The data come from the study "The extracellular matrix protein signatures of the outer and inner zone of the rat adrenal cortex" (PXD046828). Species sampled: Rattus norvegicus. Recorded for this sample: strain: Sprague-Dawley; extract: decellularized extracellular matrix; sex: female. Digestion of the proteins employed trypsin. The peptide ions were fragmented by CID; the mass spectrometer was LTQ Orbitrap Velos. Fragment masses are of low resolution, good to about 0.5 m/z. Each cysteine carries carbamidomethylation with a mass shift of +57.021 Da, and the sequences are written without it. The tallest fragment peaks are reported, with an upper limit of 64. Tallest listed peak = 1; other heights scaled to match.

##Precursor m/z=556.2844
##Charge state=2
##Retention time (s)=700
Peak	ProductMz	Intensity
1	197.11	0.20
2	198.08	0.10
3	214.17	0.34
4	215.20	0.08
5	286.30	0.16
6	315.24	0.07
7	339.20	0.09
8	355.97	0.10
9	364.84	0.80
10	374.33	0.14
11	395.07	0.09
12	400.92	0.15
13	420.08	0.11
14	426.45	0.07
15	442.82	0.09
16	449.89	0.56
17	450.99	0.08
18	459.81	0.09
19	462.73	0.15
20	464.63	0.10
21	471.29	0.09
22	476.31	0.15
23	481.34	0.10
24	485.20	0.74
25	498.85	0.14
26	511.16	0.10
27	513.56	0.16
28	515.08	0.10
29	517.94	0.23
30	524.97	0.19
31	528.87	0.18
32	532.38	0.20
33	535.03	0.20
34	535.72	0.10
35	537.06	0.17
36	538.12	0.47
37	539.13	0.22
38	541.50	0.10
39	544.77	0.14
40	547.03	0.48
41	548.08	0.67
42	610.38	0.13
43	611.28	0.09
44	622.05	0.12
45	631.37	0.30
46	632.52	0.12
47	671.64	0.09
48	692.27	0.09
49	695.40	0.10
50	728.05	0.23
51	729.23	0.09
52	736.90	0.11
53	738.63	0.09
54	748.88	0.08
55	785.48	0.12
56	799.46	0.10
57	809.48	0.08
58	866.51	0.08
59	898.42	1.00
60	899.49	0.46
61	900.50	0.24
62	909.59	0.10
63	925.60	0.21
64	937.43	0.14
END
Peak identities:
374.33 y4
631.37 y7
364.84 y8++
785.48 y9
898.42 y10
449.89 y10++
214.17 b2
481.34 b5
809.48 b9
866.51 b10
937.43 b11
197.11 b2-NH3
547.03 p-H2O++
548.08 p-NH3++
632.52 y7 iso1
899.49 y10 iso1
Top candidate: GRP[Oxidation]GPP[Oxidation]GSAGAR [75%]